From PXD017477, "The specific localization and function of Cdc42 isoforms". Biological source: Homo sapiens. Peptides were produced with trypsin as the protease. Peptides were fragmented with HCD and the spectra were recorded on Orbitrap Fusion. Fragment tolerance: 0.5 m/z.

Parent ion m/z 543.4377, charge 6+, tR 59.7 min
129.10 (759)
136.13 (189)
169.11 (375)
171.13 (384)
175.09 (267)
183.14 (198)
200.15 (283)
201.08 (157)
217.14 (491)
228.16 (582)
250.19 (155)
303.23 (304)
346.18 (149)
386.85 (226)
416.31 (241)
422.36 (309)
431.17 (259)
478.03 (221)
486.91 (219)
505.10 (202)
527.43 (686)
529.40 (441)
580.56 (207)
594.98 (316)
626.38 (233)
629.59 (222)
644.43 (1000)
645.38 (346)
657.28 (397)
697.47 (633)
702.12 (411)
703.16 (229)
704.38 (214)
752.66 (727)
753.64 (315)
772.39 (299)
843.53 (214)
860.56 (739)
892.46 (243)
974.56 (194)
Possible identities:
#1 IMNHEERFQFPSHVTDVSEEAKDLIQR (99%)
Molecular formula: C141H219N41O46S; Calculated mass: 3254.5779 Da; Error: +1.4 ppm; Backbone bonds with an ion: 12 of 26; Source protein: Serine/threonine-protein kinase MRCK beta (CDC42BPB, Q9Y5S2); Protein positions: 293-319; Organism: Homo sapiens; Measured neutral mass: 3254.583 Da
Interpreted peaks: y1+ (175.09); a2+ (217.14); y2+ (303.23); y6++ (386.85); y3+ (416.31); y7++ (422.36); y8++ (486.91); y4+ (529.40); y10++ (594.98); y5-H2O+ (626.38); y5+ (644.43); y5+ iso1 (645.38); b16+++ (657.28); y12++ (702.12); y13++ (752.66); y6+ (772.39); y7+ (843.53); b7-H2O+ (892.46)